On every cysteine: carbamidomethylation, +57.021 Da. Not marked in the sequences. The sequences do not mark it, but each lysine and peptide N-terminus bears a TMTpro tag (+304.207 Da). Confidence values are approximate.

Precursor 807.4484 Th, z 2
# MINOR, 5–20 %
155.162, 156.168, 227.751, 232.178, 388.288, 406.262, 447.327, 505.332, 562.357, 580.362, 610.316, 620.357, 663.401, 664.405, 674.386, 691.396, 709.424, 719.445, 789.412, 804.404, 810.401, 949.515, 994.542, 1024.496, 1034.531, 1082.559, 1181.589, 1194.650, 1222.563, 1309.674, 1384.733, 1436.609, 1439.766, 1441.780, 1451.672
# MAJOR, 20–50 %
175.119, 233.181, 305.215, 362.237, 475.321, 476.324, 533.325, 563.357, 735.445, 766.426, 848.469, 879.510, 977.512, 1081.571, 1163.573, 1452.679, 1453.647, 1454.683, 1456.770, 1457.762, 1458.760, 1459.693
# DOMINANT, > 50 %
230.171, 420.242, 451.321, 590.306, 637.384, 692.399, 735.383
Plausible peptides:
#1 DISDIEGEK [confident]
Modified residues: only the fixed ones | Precursor mass error: +1.1 ppm | Matched intensity: 39% | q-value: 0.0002 | Source protein: Hexokinase-2 (HK2, P52789) | Taxon: Homo sapiens | Order not fixed by the main ion series: none
Identified fragments: 305.215 is intact tag; 420.242 is b1; 451.321 is y1; 505.332 is a2; 533.325 is b2; 562.357 is y2-H2O; 580.362 is y2; 620.357 is b3; 637.384 is y3; 735.383 is b4; 766.426 is y4; 848.469 is b5; 879.510 is y5; 949.515 is a6; 977.512 is b6; 994.542 is y6; 1034.531 is b7; 1081.571 is y7; 1163.573 is b8; 1194.650 is y8

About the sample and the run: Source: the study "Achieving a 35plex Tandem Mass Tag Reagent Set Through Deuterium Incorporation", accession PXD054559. Taxon: Homo sapiens. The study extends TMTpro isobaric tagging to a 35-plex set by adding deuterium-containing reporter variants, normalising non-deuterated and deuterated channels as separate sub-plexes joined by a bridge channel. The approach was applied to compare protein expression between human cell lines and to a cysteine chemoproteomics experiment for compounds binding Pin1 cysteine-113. Conditions of this sample: material: cells. Peptides were generated by digestion with trypsin. The method of fragmentation was HCD.